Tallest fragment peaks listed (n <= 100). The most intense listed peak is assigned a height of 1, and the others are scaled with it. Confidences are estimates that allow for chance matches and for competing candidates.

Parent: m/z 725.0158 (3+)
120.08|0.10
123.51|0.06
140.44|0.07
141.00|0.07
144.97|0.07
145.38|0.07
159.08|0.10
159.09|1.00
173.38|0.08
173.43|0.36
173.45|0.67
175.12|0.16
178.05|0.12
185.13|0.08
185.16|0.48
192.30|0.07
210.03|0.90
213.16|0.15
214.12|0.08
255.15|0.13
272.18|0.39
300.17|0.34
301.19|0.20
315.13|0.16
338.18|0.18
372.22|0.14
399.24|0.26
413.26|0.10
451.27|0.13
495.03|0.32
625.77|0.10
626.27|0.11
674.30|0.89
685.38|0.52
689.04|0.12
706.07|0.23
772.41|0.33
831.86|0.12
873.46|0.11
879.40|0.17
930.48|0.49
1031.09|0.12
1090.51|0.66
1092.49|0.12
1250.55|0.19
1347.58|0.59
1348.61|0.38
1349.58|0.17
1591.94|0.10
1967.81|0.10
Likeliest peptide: VLWLAENPC[+57.0215]C[+57.0215]GTSPHLYR
Posterior probability: 99%
Molecular formula: C96H145N27O27S2
Calculated mass: 2172.0245 Da
Share of listed intensity explained: 61%
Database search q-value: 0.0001
Organism: Mus musculus
Interpreted peaks: 159.08 = GT internal, 159.09 = W immonium, 175.12 = y1, 185.13 = LA internal, 185.16 = a2, 213.16 = b2, 272.18 = LW-CO internal, 300.17 = LW internal, 315.13 = AEN internal, 338.18 = y2, 399.24 = b3, 413.26 = LWL internal, 451.27 = y3, 625.77 = y10 2+, 626.27 = y10 2+ M+1, 674.30 = y11 2+, 685.38 = y5, 772.41 = y6, 873.46 = y7, 879.40 = y15-NH3 2+, 930.48 = y8, 1090.51 = y9, 1250.55 = y10, 1347.58 = y11

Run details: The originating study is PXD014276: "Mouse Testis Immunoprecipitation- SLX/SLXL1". Source organism: Mus musculus. Sample details: material: testis lysate; treatment: SLX/SLXL1 antibody immunoprecipitation. Enzyme: trypsin. Peptides were fragmented with HCD.